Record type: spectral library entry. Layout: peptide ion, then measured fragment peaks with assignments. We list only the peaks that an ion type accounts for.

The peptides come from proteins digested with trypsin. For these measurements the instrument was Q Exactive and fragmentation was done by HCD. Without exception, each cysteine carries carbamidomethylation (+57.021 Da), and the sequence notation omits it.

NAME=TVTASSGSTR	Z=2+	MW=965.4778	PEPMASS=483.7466
| M/Z | intensity [%] | label |
| --- | --- | --- |
| 173.128 | 100 | a2 |
| 766.368 | 68 | y8 |
| 201.123 | 32 | b2 |
| 594.284 | 26 | y6 |
| 665.321 | 17 | y7 |
| 507.251 | 9 | y5 |
| 145.097 | 8 | internal TA-CO |
| 173.093 | 8 | internal TA |
| 72.082 | 7 | imm(V) |
| 74.061 | 7 | a1 |
| 420.218 | 6 | y4 |
| 302.170 | 5 | b3 |
| 374.682 | 4 | y8-H2O^2 |
| 474.740 | 4 | parent-H2O^2 |
| 284.159 | 4 | b3-H2O |
| 355.198 | 3 | b4-H2O |
| 175.119 | 3 | y1 |
| 748.357 | 3 | y8-H2O |
| 424.218 | 2 | y9-H2O^2 |
Chance of being right: 99%

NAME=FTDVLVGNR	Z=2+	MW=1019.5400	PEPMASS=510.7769
| M/Z | intensity [%] | label |
| --- | --- | --- |
| 86.097 | 100 | imm(L/I) |
| 120.081 | 84 | imm(F) |
| 772.430 | 37 | y7 |
| 72.082 | 37 | imm(V) |
| 558.336 | 37 | y5 |
| 74.061 | 31 | imm(T) |
| 221.128 | 29 | a2 |
| 175.119 | 29 | y1 |
| 445.251 | 26 | y4 |
| 364.150 | 20 | b3 |
| 346.183 | 17 | y3 |
| 249.123 | 15 | b2 |
| 657.406 | 14 | y6 |
| 346.139 | 12 | b3-H2O |
| 873.478 | 8 | y8 |
| 231.113 | 7 | b2-H2O |
Chance of being right: 99%